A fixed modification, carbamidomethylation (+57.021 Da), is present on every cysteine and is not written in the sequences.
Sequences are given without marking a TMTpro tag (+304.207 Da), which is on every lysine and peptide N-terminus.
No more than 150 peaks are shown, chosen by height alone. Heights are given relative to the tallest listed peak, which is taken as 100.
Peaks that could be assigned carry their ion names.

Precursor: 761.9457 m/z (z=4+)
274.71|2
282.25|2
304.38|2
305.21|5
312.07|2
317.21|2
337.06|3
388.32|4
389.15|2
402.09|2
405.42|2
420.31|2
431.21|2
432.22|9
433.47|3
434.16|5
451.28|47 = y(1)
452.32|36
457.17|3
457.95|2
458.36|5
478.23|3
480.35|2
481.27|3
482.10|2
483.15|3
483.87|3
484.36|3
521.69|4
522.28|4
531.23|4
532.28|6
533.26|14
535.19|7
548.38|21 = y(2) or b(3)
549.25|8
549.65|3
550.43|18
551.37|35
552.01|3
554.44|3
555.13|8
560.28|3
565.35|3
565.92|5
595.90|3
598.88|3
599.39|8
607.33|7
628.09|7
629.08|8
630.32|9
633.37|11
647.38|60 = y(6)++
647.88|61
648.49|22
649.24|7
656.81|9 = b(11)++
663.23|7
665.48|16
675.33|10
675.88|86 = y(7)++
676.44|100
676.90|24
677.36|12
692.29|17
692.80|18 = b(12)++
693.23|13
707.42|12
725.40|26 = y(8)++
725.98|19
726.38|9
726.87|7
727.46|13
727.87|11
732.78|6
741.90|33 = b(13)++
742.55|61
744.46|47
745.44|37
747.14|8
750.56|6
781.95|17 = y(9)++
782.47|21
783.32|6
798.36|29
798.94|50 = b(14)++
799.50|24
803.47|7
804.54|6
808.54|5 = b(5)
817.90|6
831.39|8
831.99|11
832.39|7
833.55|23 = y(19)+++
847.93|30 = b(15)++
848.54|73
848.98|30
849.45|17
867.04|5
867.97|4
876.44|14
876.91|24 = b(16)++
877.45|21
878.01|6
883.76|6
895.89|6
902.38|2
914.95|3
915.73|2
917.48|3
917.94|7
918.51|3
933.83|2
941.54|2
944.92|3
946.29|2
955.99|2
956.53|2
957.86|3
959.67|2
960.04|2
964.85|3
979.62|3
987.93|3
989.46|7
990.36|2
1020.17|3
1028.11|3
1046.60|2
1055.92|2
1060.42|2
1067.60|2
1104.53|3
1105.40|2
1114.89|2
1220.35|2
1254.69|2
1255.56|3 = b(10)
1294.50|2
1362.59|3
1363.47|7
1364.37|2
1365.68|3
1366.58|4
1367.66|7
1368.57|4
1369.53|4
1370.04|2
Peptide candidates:
- ATAFLFGDGAGAVIVGPSKEPK (secure)
Modifications: only the fixed ones
Formula: C122[13C]21H229N27[15N]6O38
Matched intensity: 27%
Protein's organism: Streptomyces formicae
Residues whose order the peaks leave open: A1-A3, F4-L5, F6-A10, P17-P21

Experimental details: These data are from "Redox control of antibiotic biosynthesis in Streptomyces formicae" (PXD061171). Taxonomy: Streptomyces formicae. Conditions of this sample: material: whole-cell biomass; medium: SFM agar; time: 5 days growth. Enzyme: trypsin. Mass spectrometer Orbitrap Eclipse, fragmentation CID. The fragment scans are low resolution (about ±0.5 m/z).